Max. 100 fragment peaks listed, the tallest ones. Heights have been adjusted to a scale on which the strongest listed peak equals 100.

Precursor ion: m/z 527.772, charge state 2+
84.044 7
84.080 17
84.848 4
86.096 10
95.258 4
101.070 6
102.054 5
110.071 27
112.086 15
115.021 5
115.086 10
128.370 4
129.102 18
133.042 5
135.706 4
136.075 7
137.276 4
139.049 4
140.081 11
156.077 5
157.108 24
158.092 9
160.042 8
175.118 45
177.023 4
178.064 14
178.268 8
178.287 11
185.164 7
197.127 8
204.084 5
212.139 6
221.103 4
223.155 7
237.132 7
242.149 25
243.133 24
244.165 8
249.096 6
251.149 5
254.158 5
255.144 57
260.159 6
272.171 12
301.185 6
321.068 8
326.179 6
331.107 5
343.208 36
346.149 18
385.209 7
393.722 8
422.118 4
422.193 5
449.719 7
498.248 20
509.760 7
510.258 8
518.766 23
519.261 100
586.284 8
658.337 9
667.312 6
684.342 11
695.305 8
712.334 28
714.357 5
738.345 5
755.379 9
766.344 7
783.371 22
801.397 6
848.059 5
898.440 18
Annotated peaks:
y1 +R: 175.118
y2 +P: 272.171
y3 +A: 343.208
y6 +GGE: 586.284
y7 +Q: 714.357
y8 +S: 801.397
y9 +P: 898.440
y9 2+: 449.719
b2 +RP: 254.158
b7: 712.334
b8 +A: 783.371
y1-H2O: 157.108
y1-NH3: 158.092
y2-NH3: 255.144
y3-NH3: 326.179
b2-NH3: 237.132
b7-NH3: 695.305
b8-NH3: 766.344
a7: 684.342
a8: 755.379
precursor-H2O 2+: 518.766
precursor-NH3 2+: 519.261
E-H2O immonium: 84.044
Q immonium: 101.070
E immonium: 102.054
R-NH3 immonium: 112.086
Hits:
- RPSQGGEAPR (confidence 99%)
Mods: none; Chemical formula: C42H71N17O15; Theoretical neutral mass: 1053.5316 Da; Matched intensity: 54%; Backbone bonds with an ion: 7 of 9; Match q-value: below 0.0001; From protein: Fibronectin (FN1, P02751); Protein's organism: Homo sapiens; Precursor neutral mass: 1053.529 Da; Specificity: one end was not made by the enzyme; Order taken from the database: G5-E7

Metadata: This one is from Homo sapiens. Sample details: material: conditioned medium; strain: leader subpopulation. The digesting enzyme was trypsin. Acquisition details: instrument Thermo Orbitrap Fusion Lumos Tribrid, fragmentation HCD.